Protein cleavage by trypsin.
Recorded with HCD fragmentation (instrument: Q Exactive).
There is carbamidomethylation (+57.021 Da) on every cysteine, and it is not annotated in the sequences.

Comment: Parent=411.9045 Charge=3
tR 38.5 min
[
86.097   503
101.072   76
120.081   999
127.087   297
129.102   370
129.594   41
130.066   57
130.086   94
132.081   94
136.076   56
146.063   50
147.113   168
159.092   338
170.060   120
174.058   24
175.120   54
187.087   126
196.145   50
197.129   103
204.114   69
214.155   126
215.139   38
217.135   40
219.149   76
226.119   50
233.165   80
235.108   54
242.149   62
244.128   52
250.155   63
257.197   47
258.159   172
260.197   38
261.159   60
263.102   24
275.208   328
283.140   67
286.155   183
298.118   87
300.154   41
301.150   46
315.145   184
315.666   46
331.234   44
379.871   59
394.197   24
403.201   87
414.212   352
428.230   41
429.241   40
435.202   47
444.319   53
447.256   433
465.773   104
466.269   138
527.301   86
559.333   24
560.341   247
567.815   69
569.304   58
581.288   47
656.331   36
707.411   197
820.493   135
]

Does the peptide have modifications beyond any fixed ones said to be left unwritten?
The answer is no.

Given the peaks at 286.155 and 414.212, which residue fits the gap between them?
The two peaks differ by 128.057; this matches glutamine (Q), residue mass 128.059.

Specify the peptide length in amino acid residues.
It contains 10 residues.

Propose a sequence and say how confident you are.
VWQIFIGDKK
Conf.: 99%

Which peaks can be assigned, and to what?
m/z 147.11: y1
m/z 275.21: y2
m/z 447.26: y4
m/z 560.34: y5
m/z 707.41: y6
m/z 820.49: y7
m/z 567.82: y9^2
m/z 286.16: b2
m/z 414.21: b3
m/z 527.30: b4
m/z 129.10: y1-18
m/z 130.09: y1-17
m/z 257.20: y2-18
m/z 129.59: y2-17^2
m/z 429.24: y4-18
m/z 465.77: y8-18^2
m/z 466.27: y8-17^2
m/z 258.16: a2
m/z 214.16: int(QI-28)
m/z 233.17: int(IF-28)
m/z 242.15: int(QI)
m/z 244.13: int(DK)
m/z 261.16: int(IF)
m/z 301.15: int(GDK)
m/z 315.15: int(WQ)
m/z 428.23: int(WQI)
m/z 86.10: imm(L/I)
m/z 101.07: imm(Q)
m/z 120.08: imm(F)
m/z 159.09: imm(W)

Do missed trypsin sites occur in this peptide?
Count: 1. Location: after K9.

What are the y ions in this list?
y1, y2, y4, y5, y6, y7 and y9.